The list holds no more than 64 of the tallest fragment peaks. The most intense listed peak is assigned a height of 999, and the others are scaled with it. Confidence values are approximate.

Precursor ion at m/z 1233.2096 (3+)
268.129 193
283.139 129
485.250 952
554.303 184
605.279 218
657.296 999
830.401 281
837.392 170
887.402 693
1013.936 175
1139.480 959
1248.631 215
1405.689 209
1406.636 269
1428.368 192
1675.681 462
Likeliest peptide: unassigned
Measured neutral mass: 3696.607 Da

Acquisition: Sample origin: Homo sapiens. Cleavage enzyme: trypsin. Spectra were acquired on LTQ Orbitrap Velos.